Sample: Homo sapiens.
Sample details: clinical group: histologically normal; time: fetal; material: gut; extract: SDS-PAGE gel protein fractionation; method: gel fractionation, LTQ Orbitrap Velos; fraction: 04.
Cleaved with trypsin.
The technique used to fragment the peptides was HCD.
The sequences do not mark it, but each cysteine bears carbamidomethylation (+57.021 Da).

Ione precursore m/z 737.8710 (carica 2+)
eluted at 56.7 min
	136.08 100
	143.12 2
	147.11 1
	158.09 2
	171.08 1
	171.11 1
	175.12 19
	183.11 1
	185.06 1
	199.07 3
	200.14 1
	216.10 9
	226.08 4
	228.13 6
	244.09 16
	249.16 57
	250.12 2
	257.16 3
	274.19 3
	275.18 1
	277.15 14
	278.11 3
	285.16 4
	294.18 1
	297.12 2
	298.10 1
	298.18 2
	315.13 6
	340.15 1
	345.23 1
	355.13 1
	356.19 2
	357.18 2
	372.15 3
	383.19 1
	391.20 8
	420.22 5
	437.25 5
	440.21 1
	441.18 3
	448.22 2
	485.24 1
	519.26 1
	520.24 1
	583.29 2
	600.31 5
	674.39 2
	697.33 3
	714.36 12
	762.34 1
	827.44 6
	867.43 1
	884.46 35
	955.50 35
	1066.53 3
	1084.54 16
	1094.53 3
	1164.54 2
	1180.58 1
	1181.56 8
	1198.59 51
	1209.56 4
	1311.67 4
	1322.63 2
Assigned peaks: y1 +R (175.12), y2 +V (274.19), y3 +Y (437.25), y4 +Y (600.31), y5 +N (714.36), y6 +L (827.44), y7 +G (884.46), y8 +A (955.50), y9 +E (1084.54), y10 +N (1198.59), y11 +I (1311.67), b2 +YI (277.15), b3 +N (391.20), b4 +E (520.24), y1-17 (158.09), y2-17 (257.16), y3-17 (420.22), y4-17 (583.29), y5-17 (697.33), y7-17 (867.43), y9-18 (1066.53), y10-18 (1180.58), y10-17 (1181.56), a2 (249.16), GL-28 internal (143.12), GL internal (171.11), IN-28 internal (200.14), NE-28 internal (216.10), NE-18 internal (226.08), IN internal (228.13), NE internal (244.09), NY-28 internal (250.12), NY internal (278.11), GLN internal (285.16), NEA-18 internal (297.12), NEA internal (315.13), AGLN internal (356.19), INE internal (357.18), NEAG internal (372.15), NYY internal (441.18), GLNY internal (448.22), imm(Y) (136.08)
Candidates, best first: {"YINEAGLNYYVR": 0.99}
Chemical formula: C68H99N17O20
Calculated monoisotopic mass: 1473.7252 Da
Matched intensity: 93%
Backbone bonds with an ion: 11 of 11
Protein: Lactase/phlorizin hydrolase (LCT, P09848)
Location: 1464-1475
Measured neutral mass: 1473.727 Da
Order not shown by the fragments: none